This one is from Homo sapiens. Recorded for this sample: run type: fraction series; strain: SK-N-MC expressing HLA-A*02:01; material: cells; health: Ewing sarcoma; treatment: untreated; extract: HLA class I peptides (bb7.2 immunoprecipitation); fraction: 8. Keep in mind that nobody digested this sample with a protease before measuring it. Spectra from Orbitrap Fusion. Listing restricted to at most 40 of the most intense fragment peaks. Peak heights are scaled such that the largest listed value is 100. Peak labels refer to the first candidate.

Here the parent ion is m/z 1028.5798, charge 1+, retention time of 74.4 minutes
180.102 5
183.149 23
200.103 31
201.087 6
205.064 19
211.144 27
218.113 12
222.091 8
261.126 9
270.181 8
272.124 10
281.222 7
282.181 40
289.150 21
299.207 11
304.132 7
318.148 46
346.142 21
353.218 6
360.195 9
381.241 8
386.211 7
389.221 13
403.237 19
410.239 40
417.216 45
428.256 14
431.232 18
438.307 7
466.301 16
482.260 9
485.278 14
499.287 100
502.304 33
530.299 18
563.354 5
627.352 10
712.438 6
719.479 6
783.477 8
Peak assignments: 218.11 -> y2+ +QA | 289.15 -> y3+ +A | 499.29 -> y5+ +PL | 360.20 -> b3+ +VLM(ox) | 417.22 -> b4+ +G | 530.30 -> b5+ +L | 627.35 -> b6+ +P | 200.10 -> y2-H2O+ | 482.26 -> y5-NH3+ | 353.22 -> b4-CH4SO+ | 466.30 -> b5-CH4SO+ | 563.35 -> b6-CH4SO+ | 389.22 -> a4+ | 502.30 -> a5+ | 282.18 -> internal PLA | 318.15 -> internal LM(ox)G | 410.24 -> internal PLAQ | 431.23 -> internal LM(ox)GL
Proposed peptides:
* VLM(ox)GLPLAQA [near certain, 99%]
Elemental formula: C46H81N11O13S
Mass error: -1.0 ppm
Intensity explained: 65%
Bonds covered: 6 of 9
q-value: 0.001
Source protein: Ly-6/neurotoxin-like protein 1 (LYNX1, P0DP58)
Location: 11-20
Species: Homo sapiens
Precursor neutral mass: 1027.573 Da
Order not shown by the fragments: V1-M3, Q9-A10